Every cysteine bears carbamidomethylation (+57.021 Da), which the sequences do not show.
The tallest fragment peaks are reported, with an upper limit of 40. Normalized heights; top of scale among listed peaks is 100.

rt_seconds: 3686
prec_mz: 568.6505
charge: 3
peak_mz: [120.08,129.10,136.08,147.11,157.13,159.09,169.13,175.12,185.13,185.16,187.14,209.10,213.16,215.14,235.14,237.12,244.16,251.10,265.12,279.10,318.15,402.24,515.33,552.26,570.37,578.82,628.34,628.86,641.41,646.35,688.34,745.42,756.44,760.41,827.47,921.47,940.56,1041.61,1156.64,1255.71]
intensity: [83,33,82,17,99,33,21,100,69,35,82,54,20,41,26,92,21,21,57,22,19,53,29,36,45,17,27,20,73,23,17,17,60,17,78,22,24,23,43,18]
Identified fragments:
147.11 → y1+
244.16 → y2+
570.37 → y5+
641.41 → y6+
756.44 → y7+
827.47 → y8+
940.56 → y9+
1041.61 → y10+
1156.64 → y11+
578.82 → y11++
1255.71 → y12+
760.41 → y14++
185.13 → b2+
129.10 → y1-H2O+
157.13 → a2+
187.14 → internal TL-CO
215.14 → internal TL
237.12 → internal TY-CO
265.12 → internal TY
136.08 → imm Y
Ranked matches:
  LATYVDTLADAGLRPK | 0.99
Calculated monoisotopic mass: 1702.9254 Da
Precursor mass error: +2.5 ppm
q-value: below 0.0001
Protein: Alanine racemase domain protein (MXAN_3124, Q1D7P6)
Taxon: Myxococcus xanthus
Measured neutral mass: 1702.930 Da
Residues the ladder does not order: L1-A2, T3-Y4, G12-R14

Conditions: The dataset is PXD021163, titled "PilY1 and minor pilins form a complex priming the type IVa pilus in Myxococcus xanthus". Source species: Myxococcus xanthus DK 1622. Cleavage enzyme: trypsin. The mass spectrometer was Q Exactive.